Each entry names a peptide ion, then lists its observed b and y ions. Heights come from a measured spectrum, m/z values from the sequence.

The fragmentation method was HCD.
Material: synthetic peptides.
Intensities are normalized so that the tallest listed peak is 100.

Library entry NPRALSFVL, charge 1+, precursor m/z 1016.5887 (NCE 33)
212.103 32 b2+
231.170 10 y2+
368.204 84 b3+
439.241 19 b4+
552.325 25 b5+
639.357 26 b6+
786.426 51 b7+
805.493 100 y7+
885.494 91 b8+
902.546 48 y8+

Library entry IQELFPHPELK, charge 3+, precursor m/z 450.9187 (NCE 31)
147.113 15 y1+
242.150 21 b2+
243.650 1 y4++
260.197 34 y2+
312.179 20 y5++
360.706 33 y6++
371.193 13 b3+
389.239 4 y3+
434.240 15 y7++
484.277 1 b4+
486.292 94 y4+
490.782 2 y8++
555.303 2 y9++
619.332 1 y10++
623.351 18 y5+
631.345 1 b5+
720.404 100 y6+
867.472 26 y7+
980.556 13 y8+
1109.599 1 y9+

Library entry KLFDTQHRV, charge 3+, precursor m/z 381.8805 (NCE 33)
118.086 2 y1+
206.127 12 y3++
242.186 2 b2+
274.187 28 y2+
320.680 16 y5++
378.193 17 y6++
389.255 4 b3+
411.246 100 y3+
451.728 24 y7++
504.282 10 b4+
508.270 7 y8++
539.305 34 y4+
605.329 9 b5+
640.353 55 y5+
755.379 87 y6+
902.448 32 y7+